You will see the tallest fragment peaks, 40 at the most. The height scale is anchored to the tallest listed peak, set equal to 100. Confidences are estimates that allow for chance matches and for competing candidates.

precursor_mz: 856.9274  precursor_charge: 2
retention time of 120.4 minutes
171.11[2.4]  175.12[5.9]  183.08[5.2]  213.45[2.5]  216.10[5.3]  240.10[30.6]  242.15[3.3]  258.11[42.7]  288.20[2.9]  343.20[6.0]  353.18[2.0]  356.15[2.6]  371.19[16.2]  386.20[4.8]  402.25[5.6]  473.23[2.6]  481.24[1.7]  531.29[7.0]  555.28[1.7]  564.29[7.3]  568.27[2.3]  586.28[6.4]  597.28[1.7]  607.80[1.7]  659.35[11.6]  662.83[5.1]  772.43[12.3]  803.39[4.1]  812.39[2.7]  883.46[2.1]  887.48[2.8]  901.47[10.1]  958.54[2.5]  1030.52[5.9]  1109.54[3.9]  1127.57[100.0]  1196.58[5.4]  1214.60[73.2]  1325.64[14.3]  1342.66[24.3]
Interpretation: [Acetyl]-ASGLQSPEELQENLR 0.99
Molecular formula: C71H117N21O28; Monoisotopic mass: 1711.8377 Da; Intensity explained: 95%; Cleavages seen: 12 of 14; Protein's organism: Chlamydomonas reinhardtii; Precursor neutral mass: 1711.840 Da
Fragment annotation:
m/z 175.12: y1
m/z 288.20: y2
m/z 402.25: y3
m/z 531.29: y4
m/z 659.35: y5
m/z 772.43: y6
m/z 901.47: y7
m/z 1030.52: y8
m/z 1127.57: y9
m/z 564.29: y9^2+
m/z 1214.60: y10
m/z 607.80: y10^2+
m/z 1342.66: y11
m/z 258.11: b3
m/z 371.19: b4
m/z 586.28: b6
m/z 883.46: y7-18
m/z 555.28: y9-18^2+
m/z 1196.58: y10-18
m/z 1325.64: y11-17
m/z 662.83: y11-18^2+
m/z 183.08: b2-18
m/z 240.10: b3-18
m/z 353.18: b4-18
m/z 481.24: b5-18
m/z 568.27: b6-18
m/z 343.20: a4
m/z 171.11: GL internal
m/z 216.10: QS internal
m/z 242.15: LQ internal
m/z 356.15: PEE internal
m/z 386.20: SGLQ internal
m/z 597.28: PEELQ internal

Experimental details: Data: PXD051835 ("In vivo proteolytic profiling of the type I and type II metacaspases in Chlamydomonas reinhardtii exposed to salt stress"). The sample derives from Chlamydomonas reinhardtii. The protease used was trypsin. The spectra were recorded on Q Exactive HF.